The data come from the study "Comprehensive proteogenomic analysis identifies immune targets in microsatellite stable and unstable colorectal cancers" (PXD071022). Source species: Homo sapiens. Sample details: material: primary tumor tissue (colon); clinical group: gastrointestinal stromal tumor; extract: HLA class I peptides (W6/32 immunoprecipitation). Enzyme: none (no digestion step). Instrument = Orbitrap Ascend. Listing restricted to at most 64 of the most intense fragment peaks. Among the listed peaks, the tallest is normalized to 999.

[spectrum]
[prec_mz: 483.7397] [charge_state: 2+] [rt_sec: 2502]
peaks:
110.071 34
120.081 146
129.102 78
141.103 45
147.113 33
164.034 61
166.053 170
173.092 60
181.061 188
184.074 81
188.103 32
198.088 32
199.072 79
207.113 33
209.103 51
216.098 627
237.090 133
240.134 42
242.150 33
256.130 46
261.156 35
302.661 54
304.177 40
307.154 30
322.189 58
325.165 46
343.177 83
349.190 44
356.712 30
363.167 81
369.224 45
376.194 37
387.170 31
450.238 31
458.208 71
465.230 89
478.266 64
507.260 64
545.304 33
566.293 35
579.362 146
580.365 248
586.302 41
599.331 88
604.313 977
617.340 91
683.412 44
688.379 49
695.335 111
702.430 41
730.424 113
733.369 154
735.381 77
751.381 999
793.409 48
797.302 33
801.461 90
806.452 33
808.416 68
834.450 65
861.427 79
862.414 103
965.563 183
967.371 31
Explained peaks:
147.113 y_1
349.190 y_3
450.238 y_4
507.260 y_5
604.313 y_6
302.661 y_6++
751.381 y_7
376.194 y_7++
216.098 b_2
363.167 b_3
129.102 y_1-H2O
586.302 y_6-H2O
733.369 y_7-H2O
861.427 y_8-H2O
862.414 y_8-NH3
198.088 b_2-H2O
199.072 b_2-NH3
188.103 a_2
256.130 int. PGT
387.170 int. PGTM
458.208 int. PGTMA
120.081 Imm-F
Putative peptide: SQFPGTMAK
Match probability: 99%
Other contenders: none found
Monoisotopic mass: 965.4641 Da; Precursor mass error: +0.8 ppm; Intensity explained: 55%; Observed mass: 965.465 Da